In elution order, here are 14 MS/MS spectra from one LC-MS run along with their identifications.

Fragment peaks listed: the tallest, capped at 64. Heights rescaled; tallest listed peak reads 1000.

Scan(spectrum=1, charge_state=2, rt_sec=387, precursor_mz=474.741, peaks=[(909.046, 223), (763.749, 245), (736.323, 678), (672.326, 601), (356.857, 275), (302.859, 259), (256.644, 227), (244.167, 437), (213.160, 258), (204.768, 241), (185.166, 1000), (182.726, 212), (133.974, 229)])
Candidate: IVSM[Oxidation]EEPK
Confidence in the match: 90%
Calculated monoisotopic mass: 947.4634 Da
Protein match: Probable electron transfer flavoprotein subunit beta (CIR1, P42940)
Location: 230-237
Protein's organism: Saccharomyces cerevisiae
Explained peaks: 185.166: a(2) | 736.323: y(6) | 244.167: y(2) | 213.160: b(2)

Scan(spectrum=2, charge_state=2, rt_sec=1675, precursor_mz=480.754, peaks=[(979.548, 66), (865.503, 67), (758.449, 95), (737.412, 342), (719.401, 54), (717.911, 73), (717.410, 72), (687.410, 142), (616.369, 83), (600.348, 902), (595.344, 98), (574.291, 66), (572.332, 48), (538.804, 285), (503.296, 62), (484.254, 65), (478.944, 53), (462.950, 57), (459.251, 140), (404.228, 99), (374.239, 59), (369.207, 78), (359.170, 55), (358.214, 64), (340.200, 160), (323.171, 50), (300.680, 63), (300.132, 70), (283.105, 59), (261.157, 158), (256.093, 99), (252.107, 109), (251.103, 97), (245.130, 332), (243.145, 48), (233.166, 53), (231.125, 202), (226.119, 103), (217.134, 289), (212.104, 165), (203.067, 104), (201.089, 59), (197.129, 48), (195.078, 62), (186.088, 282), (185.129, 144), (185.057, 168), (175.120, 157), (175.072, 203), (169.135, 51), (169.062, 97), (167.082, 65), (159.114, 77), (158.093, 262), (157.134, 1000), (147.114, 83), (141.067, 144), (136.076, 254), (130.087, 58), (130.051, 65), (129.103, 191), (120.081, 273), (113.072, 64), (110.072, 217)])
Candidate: DSAAELLNK
Confidence in the match: 90%
Calculated monoisotopic mass: 959.4924 Da
Protein match: Methionyl-tRNA formyltransferase, mitochondrial (FMT1, P32785)
Location: 288-296
Protein's organism: Saccharomyces cerevisiae
Explained peaks: 175.072: a(2) | 129.103: y(1)-H2O | 185.057: b(2)-H2O | 261.157: y(2) | 687.410: y(6) | 203.067: b(2) | 256.093: b(3)-H2O | 758.449: y(7) | 147.114: y(1) | 616.369: y(5) | 374.239: y(3) | 130.087: y(1)-NH3 | 243.145: y(2)-H2O
Probable co-eluting peptide: AINANPFLPNKHPVTQR (4+, m/z 480.02): 175.120: y(1) | 185.129: b(2) | 404.228: y(3) | 484.254: b(5) | 503.296: y(4) | 600.348: y(5) | 737.412: y(6) | 865.503: y(7) | 979.548: y(8)

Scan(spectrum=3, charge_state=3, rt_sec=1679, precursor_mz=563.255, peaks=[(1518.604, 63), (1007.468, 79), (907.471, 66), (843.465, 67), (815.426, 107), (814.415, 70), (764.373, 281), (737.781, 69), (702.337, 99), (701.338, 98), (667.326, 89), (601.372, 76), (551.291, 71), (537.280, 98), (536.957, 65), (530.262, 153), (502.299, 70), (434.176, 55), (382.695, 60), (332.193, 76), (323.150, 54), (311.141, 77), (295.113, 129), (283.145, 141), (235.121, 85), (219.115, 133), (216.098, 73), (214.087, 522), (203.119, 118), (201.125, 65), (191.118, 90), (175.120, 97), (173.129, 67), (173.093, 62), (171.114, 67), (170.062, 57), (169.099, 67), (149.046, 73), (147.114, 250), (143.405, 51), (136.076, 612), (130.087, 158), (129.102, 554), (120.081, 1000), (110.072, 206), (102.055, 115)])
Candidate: FM[Oxidation]VDATNEPHYGYK
Confidence in the match: 90%
Calculated monoisotopic mass: 1686.7348 Da
Protein match: Glutathione S-transferase omega-like 2 (ECM4, P36156)
Location: 126-139
Protein's organism: Saccharomyces cerevisiae
Explained peaks: 120.081: F immonium | 136.076: Y immonium | 129.102: y(1)-H2O | 764.373: y(6) | 147.114: y(1) | 110.072: H immonium | 130.087: y(1)-NH3 | 530.262: y(4) | 295.113: b(2) | 102.055: E immonium | 667.326: y(5) | 235.121: internal PH | 1007.468: y(8) | 216.098: internal TN | 173.093: internal AT | 382.695: y(6)²⁺

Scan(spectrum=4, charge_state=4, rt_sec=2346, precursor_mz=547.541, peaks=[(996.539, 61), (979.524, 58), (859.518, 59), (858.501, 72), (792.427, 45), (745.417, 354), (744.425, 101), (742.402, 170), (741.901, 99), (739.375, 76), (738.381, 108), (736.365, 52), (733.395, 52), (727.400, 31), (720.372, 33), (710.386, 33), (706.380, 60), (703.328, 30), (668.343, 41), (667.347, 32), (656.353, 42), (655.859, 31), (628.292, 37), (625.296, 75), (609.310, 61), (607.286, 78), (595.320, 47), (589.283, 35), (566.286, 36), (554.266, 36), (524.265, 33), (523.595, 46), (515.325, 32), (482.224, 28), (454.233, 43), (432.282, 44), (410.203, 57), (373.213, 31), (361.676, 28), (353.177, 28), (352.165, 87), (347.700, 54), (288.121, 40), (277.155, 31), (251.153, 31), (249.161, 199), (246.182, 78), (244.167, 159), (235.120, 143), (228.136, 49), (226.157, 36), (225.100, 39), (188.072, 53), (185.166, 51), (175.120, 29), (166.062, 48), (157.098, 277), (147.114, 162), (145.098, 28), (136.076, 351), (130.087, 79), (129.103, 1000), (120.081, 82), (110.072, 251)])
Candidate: LYPHYIGHNLGLDVHDVPK
Confidence in the match: 90%
Calculated monoisotopic mass: 2186.1273 Da
Protein match: Intermediate cleaving peptidase 55 (ICP55, P40051)
Location: 410-428
Protein's organism: Saccharomyces cerevisiae
Explained peaks: 129.103: y(1)-H2O | 136.076: Y immonium | 110.072: H immonium | 249.161: a(2) | 147.114: y(1) | 244.167: y(2) | 738.381: b(13)-H2O²⁺ | 352.165: internal DVH | 130.087: y(1)-NH3 | 979.524: y(9) | 347.700: y(6)²⁺ | 595.320: y(5) | 226.157: y(2)-H2O | 277.155: b(2)

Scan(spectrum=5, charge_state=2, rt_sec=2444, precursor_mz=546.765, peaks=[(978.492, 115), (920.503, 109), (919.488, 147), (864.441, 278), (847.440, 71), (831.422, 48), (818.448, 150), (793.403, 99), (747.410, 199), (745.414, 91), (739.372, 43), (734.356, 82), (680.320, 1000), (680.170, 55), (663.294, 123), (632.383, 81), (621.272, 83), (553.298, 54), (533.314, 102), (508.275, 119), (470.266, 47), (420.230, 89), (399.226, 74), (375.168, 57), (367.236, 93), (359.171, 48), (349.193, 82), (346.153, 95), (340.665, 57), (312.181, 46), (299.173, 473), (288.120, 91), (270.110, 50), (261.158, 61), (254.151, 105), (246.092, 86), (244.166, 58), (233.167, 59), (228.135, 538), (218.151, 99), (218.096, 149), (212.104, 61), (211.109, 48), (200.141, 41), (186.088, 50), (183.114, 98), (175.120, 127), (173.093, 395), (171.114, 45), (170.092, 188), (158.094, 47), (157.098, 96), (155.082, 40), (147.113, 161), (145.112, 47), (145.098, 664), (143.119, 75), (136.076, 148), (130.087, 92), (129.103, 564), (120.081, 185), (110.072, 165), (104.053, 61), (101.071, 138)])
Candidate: NMLLDMNNK
Confidence in the match: 90%
Calculated monoisotopic mass: 1091.5104 Da
Protein match: Small ribosomal subunit protein uS3m (VAR1, P02381)
Location: 40-48
Protein's organism: Saccharomyces cerevisiae
Explained peaks: 129.103: y(1)-H2O | 147.113: y(1) | 218.096: a(2) | 978.492: y(8) | 130.087: y(1)-NH3 | 246.092: b(2) | 621.272: y(5) | 734.356: y(6) | 847.440: y(7) | 261.158: y(2) | 104.053: M immonium | 359.171: b(3)
Probable co-eluting peptide: LNALPNYMR (2+, m/z 546.29): 175.120: y(1) | 228.135: b(2) | 299.173: b(3) | 680.320: y(5) | 793.403: y(6) | 864.441: y(7)

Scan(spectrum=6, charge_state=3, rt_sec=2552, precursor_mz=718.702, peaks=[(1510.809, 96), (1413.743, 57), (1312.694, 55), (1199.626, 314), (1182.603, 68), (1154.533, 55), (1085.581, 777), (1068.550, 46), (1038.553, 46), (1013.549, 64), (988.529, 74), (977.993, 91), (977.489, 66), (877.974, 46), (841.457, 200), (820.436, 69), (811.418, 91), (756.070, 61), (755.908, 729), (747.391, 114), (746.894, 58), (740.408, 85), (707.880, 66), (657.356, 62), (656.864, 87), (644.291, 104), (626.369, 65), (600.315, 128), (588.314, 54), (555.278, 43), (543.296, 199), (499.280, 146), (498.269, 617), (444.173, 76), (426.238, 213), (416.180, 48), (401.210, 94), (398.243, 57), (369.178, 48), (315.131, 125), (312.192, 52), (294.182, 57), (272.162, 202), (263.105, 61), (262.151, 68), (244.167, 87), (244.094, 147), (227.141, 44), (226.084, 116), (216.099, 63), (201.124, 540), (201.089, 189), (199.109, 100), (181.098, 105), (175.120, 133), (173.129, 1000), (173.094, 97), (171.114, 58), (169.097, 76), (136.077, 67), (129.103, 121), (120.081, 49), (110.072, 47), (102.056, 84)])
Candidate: SLAENEPTLNPFTNKPPER
Confidence in the match: 99%
Calculated monoisotopic mass: 2153.0753 Da
Protein match: Iron-sulfur cluster assembly factor IBA57, mitochondrial (IBA57, P47158)
Location: 408-426
Protein's organism: Saccharomyces cerevisiae
Explained peaks: 173.129: a(2) | 1085.581: y(9) | 755.908: y(13)²⁺ | 498.269: y(4) | 201.124: b(2) | 1199.626: y(10) | 426.238: internal PTLN | 272.162: b(3) | 841.457: y(7) | 543.296: y(9)²⁺ | 201.089: internal AE | 244.094: internal EN | 175.120: y(1) | 600.315: y(10)²⁺ | 315.131: internal AEN | 226.084: internal EN-H2O | 747.391: y(13)-NH3²⁺ | 181.098: internal PT-H2O | 644.291: b(6) | 199.109: internal PT | 173.094: internal AE-CO | 1510.809: y(13) | 401.210: b(4) | 811.418: y(14)-H2O²⁺ | 977.993: y(17)²⁺+i | 244.167: a(3) | 656.864: y(11)²⁺ | 740.408: y(6) | 102.056: E immonium | 444.173: internal AENE | 988.529: y(8) | 820.436: y(14)²⁺ | 1182.603: y(10)-NH3 | 977.489: y(17)²⁺ | 626.369: y(5) | 216.099: internal TN | 171.114: internal PT-CO | 294.182: internal PTL-H2O | 1413.743: y(12) | 588.314: internal PFTNK | 312.192: internal PTL | 120.081: F immonium | 1068.550: y(9)-NH3

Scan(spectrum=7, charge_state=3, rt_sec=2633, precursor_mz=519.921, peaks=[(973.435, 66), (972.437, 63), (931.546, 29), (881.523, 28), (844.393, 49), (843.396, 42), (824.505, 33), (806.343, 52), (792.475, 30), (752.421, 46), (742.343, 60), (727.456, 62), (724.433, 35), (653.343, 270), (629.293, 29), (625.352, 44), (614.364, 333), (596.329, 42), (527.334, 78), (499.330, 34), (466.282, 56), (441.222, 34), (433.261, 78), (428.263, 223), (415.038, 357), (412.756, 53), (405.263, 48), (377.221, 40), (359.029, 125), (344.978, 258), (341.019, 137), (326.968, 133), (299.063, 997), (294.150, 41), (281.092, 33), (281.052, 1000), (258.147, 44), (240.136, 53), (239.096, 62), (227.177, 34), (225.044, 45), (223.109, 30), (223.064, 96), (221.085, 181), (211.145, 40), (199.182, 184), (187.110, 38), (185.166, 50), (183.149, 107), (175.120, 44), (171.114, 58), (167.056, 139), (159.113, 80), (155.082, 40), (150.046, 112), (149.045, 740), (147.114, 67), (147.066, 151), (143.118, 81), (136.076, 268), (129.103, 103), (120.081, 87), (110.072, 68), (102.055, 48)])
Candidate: RYIYGVDSYFM[Oxidation]K
Confidence in the match: 90%
Calculated monoisotopic mass: 1556.7334 Da
Protein match: Altered inheritance of mitochondria protein 24, mitochondrial (AIM24, P47127)
Location: 299-310
Protein's organism: Saccharomyces cerevisiae
Explained peaks: 653.343: b(5) | 136.076: Y immonium | 129.103: y(1)-H2O | 120.081: F immonium | 433.261: b(3) | 147.114: y(1) | 742.343: y(6)-CH4SO | 806.343: y(6) | 405.263: a(3) | 752.421: b(6) | 625.352: a(5) | 596.329: b(4) | 294.150: y(2) | 377.221: y(3)-CH4SO | 441.222: y(3)

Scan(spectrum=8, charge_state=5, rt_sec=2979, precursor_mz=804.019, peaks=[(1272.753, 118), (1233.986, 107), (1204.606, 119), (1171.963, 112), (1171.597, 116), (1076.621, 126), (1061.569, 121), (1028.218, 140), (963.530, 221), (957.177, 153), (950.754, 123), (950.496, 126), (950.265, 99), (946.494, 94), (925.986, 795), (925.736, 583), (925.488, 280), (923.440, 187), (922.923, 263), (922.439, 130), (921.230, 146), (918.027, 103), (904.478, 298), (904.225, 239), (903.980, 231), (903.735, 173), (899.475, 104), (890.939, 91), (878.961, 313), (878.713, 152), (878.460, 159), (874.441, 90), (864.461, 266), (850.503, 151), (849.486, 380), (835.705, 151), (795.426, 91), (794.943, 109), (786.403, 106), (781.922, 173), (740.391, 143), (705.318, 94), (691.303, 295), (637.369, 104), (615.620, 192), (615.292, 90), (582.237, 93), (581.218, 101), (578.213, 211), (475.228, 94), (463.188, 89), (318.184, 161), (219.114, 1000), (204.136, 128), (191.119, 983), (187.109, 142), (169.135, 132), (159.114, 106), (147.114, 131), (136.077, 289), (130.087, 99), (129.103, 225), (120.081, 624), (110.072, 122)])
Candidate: AFVSTGDGTVNVKEEDYLQQHPEAKPVIVIDRFEGK
Confidence in the match: 90%
Calculated monoisotopic mass: 4015.0327 Da
Protein match: Mitochondrial escape protein 2 (YME2, P32843)
Location: 492-527
Protein's organism: Saccharomyces cerevisiae
Explained peaks: 219.114: b(2) | 191.119: a(2) | 120.081: F immonium | 849.486: y(15)²⁺ | 136.077: Y immonium | 864.461: y(7) | 129.103: y(1)-H2O | 963.530: y(8) | 318.184: b(3) | 187.109: y(2)-NH3 | 147.114: y(1) | 204.136: y(2) | 1076.621: y(9) | 110.072: H immonium | 1204.606: y(32)³⁺ | 1272.753: y(11) | 918.027: y(16)²⁺ | 130.087: y(1)-NH3 | 946.494: y(8)-NH3

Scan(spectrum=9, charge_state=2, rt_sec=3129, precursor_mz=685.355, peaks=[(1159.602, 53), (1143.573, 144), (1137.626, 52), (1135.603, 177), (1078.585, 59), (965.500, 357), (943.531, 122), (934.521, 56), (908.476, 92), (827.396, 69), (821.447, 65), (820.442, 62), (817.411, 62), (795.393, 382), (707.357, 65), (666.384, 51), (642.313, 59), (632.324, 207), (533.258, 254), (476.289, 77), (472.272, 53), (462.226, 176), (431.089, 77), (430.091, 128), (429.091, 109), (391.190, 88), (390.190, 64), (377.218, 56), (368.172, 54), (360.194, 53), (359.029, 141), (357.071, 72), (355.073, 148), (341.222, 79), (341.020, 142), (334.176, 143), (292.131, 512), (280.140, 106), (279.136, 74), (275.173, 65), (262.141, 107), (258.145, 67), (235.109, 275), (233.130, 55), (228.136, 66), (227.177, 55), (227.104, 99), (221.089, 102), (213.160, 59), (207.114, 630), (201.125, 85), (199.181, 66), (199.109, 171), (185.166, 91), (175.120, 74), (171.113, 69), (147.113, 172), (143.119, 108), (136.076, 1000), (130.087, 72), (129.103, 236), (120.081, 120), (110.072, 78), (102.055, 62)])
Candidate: AYGLGIYVAAEDK
Confidence in the match: 99%
Calculated monoisotopic mass: 1368.6925 Da
Protein match: Altered inheritance of mitochondria protein 46, mitochondrial (AIM46, P38885)
Location: 116-128
Protein's organism: Saccharomyces cerevisiae
Explained peaks: 136.076: Y immonium | 207.114: a(2) | 292.131: b(3) | 795.393: y(7) | 965.500: y(9) | 235.109: b(2) | 533.258: y(5) | 129.103: y(1)-H2O | 632.324: y(6) | 1135.603: y(11) | 147.113: y(1) | 334.176: internal YGL | 143.119: internal GL-CO | 262.141: y(2) | 341.222: internal GLGI | 130.087: y(1)-NH3 | 171.113: internal GL | 228.136: internal GLG | 102.055: E immonium | 1078.585: y(10)

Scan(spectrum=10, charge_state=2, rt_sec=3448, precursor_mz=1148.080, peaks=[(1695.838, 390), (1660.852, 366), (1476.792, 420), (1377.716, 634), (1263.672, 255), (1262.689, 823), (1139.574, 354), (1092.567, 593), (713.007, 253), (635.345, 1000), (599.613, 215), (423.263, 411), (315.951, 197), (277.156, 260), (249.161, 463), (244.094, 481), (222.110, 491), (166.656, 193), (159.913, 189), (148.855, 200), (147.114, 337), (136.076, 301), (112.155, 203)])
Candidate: YIGENELVDGISVRDPDYLK
Confidence in the match: 90%
Calculated monoisotopic mass: 2294.1430 Da
Protein match: MICOS subunit MIC26 (MIC26, P50087)
Location: 51-70
Protein's organism: Saccharomyces cerevisiae
Explained peaks: 635.345: y(5) | 1262.689: y(11) | 1377.716: y(12) | 1092.567: y(9) | 244.094: internal EN | 249.161: a(2) | 1476.792: y(13) | 423.263: y(3) | 1660.852: b(15) | 1139.574: p-NH3²⁺ | 147.114: y(1) | 136.076: Y immonium | 277.156: b(2)

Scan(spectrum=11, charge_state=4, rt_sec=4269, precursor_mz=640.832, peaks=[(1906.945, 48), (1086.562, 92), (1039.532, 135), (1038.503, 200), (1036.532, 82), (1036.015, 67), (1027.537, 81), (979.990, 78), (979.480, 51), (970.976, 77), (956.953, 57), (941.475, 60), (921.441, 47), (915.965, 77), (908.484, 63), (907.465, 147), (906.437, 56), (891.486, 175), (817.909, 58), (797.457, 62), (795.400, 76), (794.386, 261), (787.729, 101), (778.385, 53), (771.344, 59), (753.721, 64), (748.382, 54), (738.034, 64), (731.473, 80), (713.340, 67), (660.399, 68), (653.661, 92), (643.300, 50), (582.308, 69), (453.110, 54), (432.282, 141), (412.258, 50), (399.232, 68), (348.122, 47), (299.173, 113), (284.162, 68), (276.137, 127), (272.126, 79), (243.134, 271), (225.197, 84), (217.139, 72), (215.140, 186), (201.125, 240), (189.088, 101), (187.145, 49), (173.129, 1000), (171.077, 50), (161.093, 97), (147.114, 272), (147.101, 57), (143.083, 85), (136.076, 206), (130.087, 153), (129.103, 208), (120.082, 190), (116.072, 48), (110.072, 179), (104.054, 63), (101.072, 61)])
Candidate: SLTSTIQQFRDDELEHLDTAIK
Confidence in the match: 90%
Calculated monoisotopic mass: 2559.2817 Da
Protein match: 5-demethoxyubiquinone hydroxylase, mitochondrial (CAT5, P41735)
Location: 182-203
Protein's organism: Saccharomyces cerevisiae
Explained peaks: 173.129: a(2) | 147.114: y(1) | 243.134: internal EL | 201.125: b(2) | 129.103: y(1)-H2O | 120.082: F immonium | 215.140: internal LT | 110.072: H immonium | 130.087: y(1)-NH3 | 432.282: y(4) | 276.137: internal QF | 189.088: internal TS | 161.093: internal TS-CO | 1086.562: y(18)²⁺ | 1027.537: y(17)-NH3²⁺ | 979.990: y(16)²⁺+i | 970.976: y(16)-NH3²⁺ | 660.399: y(6) | 284.162: b(3)-H2O | 399.232: y(7)²⁺ | 1036.015: y(17)²⁺ | 753.721: y(19)³⁺ | 908.484: y(8)-H2O | 797.457: y(7) | 101.072: Q immonium | 817.909: b(14)²⁺ | 906.437: y(15)-H2O²⁺ | 979.480: y(16)²⁺ | 171.077: internal TS-H2O | 187.145: internal LT-CO

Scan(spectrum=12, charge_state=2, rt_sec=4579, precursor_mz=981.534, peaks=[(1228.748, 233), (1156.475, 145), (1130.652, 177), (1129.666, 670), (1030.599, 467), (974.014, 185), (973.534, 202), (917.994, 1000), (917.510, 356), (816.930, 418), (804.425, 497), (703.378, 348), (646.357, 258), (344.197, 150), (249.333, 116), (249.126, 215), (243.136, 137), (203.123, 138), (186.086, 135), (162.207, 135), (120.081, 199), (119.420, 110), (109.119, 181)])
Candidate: FTLEDQVVLITGGSQGLGK
Confidence in the match: 90%
Calculated monoisotopic mass: 1961.0470 Da
Protein match: 3-ketodihydrosphingosine reductase TSC10 (TSC10, P38342)
Location: 3-21
Protein's organism: Saccharomyces cerevisiae
Explained peaks: 1129.666: y(12) | 804.425: y(9) | 1030.599: y(11) | 917.510: y(10) | 703.378: y(8) | 646.357: y(7) | 1228.748: y(13) | 249.126: b(2) | 120.081: F immonium | 344.197: b(3)-H2O | 243.136: internal LE

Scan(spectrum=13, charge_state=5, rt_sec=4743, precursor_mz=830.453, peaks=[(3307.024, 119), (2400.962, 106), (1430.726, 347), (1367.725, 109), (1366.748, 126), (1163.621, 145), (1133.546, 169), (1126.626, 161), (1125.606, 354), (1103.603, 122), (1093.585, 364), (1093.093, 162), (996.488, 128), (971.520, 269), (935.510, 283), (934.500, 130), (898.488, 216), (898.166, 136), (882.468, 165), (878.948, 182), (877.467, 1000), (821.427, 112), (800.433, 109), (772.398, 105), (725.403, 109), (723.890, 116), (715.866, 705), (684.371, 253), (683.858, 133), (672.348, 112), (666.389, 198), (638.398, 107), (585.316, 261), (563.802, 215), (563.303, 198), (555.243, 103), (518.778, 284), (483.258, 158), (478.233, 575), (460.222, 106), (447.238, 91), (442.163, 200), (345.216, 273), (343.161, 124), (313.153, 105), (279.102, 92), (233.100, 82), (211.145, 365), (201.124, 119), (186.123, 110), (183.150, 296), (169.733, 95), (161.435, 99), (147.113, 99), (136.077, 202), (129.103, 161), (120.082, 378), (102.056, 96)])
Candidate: ERLPGISETAAIFAGVDVTKEPIPIIPTVHYNM[Oxidation]GGIPTK
Confidence in the match: 90%
Calculated monoisotopic mass: 4147.2028 Da
Protein match: Succinate dehydrogenase [ubiquinone] flavoprotein subunit, mitochondrial (SDH1, Q00711)
Location: 369-407
Protein's organism: Saccharomyces cerevisiae
Explained peaks: 877.467: y(16)²⁺ | 715.866: y(13)²⁺ | 120.082: F immonium | 211.145: internal LP | 1125.606: b(11) | 1430.726: y(13) | 183.150: internal LP-CO | 518.778: b(10)-H2O²⁺ | 345.216: y(3) | 585.316: y(16)³⁺ | 684.371: b(13)-H2O²⁺ | 563.802: b(11)²⁺+i | 136.077: Y immonium | 563.303: b(11)²⁺ | 666.389: b(6) | 1133.546: y(10) | 882.468: b(8) | 1093.093: b(21)²⁺ | 129.103: y(1)-H2O | 483.258: b(9)-H2O²⁺ | 898.166: y(25)³⁺ | 683.858: y(13)-CH4SO²⁺ | 996.488: y(9) | 343.161: internal AGVD | 201.124: internal IS | 1367.725: b(13)-H2O | 638.398: a(6) | 772.398: y(14)²⁺ | 147.113: y(1) | 102.056: a(1)

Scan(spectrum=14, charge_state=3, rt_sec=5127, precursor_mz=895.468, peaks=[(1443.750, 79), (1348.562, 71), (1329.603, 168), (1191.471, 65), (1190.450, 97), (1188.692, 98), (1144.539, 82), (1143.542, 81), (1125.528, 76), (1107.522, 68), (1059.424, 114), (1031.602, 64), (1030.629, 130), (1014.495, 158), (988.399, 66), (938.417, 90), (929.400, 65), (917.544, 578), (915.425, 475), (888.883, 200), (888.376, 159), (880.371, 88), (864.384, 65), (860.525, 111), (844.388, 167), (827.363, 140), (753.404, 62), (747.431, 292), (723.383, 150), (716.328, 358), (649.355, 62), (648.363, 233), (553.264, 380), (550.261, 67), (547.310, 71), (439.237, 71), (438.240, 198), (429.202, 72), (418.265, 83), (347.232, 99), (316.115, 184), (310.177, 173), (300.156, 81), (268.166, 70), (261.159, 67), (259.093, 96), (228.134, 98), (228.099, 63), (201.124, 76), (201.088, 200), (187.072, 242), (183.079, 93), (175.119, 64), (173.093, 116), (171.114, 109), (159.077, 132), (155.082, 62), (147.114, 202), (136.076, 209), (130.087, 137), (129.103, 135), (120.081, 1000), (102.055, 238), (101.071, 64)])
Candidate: SSAGYNLNGLFVGSEGTLGIVTEATVK
Confidence in the match: 90%
Calculated monoisotopic mass: 2683.3705 Da
Protein match: D-lactate dehydrogenase [cytochrome] 1, mitochondrial (DLD1, P32891)
Location: 297-323
Protein's organism: Saccharomyces cerevisiae
Explained peaks: 120.081: F immonium | 917.544: y(9) | 747.431: y(7) | 102.055: E immonium | 648.363: y(6) | 136.076: Y immonium | 147.114: y(1) | 130.087: y(1)-NH3 | 129.103: y(1)-H2O | 1030.629: y(10) | 860.525: y(8) | 347.232: y(3) | 1188.692: y(12) | 418.265: y(4) | 1443.750: y(15)-H2O | 201.124: y(4)-NH3²⁺ | 547.310: y(5) | 1107.522: b(11)-NH3 | 864.384: b(9) | 228.099: b(3)-H2O

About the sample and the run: Source species: Saccharomyces cerevisiae. The sample: material: mitochondria; genotype: wild type; method: Orbitrap Exploris 480, DDA positive mode. Proteins were digested with trypsin. The spectra were recorded with HCD fragmentation.